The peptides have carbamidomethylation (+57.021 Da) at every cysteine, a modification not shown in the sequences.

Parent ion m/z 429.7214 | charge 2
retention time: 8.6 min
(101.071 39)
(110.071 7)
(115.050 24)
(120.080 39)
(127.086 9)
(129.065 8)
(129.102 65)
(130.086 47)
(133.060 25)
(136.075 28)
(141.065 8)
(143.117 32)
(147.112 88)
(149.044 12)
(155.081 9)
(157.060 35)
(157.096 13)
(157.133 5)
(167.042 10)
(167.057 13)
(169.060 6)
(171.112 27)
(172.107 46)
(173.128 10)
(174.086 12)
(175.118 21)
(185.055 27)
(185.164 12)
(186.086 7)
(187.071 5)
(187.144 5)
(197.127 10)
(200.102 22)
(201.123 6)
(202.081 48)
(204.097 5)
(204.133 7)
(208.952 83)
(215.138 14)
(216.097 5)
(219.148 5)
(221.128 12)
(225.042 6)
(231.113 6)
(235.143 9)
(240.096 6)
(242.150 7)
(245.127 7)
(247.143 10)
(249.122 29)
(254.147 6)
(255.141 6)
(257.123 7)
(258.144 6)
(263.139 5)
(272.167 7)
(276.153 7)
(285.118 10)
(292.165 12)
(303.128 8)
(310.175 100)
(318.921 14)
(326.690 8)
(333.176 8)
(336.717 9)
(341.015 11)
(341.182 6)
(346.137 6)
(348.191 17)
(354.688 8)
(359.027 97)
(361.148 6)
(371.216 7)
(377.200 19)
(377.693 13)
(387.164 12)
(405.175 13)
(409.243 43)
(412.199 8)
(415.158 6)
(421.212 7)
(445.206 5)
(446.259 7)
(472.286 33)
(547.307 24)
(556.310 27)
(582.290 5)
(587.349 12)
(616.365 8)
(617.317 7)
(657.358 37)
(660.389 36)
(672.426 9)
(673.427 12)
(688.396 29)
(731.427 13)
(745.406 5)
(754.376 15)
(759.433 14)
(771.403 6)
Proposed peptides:
1. SNTFVYK - confident, 99%
Mods: none; Theoretical neutral mass: 857.4283 Da; Error: -0.1 ppm; Cleavages seen: 6 of 6; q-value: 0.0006; Source protein: Uncharacterized protein (DDB_G0290959, Q54FB1); Measured neutral mass: 857.428 Da
Annotated peaks:
  120.080 imm. F
  129.102 y1-H2O+
  130.086 y1-NH3+
  136.075 imm. Y
  147.112 y1+
  174.086 a2+
  185.055 b2-NH3+
  202.081 b2+
  285.118 b3-H2O+
  292.165 y2-H2O+
  303.128 b3+
  310.175 y2+
  348.191 TFV internal
  377.200 y6-H2O++
  377.693 y6-NH3++
  409.243 y3+
  556.310 y4+
  657.358 y5+
  754.376 y6-NH3+
  771.403 y6+

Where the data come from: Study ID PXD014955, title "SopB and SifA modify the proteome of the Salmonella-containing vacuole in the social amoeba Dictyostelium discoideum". Organisms in this study: Dictyostelium discoideum and Salmonella enterica subsp. enterica serovar Typhimurium str. 14028S. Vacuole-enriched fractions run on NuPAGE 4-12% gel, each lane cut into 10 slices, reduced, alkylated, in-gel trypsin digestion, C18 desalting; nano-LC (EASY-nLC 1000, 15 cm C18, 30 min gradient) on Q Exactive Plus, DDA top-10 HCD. Proteins were subjected to digestion with trypsin. Fragmentation method: HCD.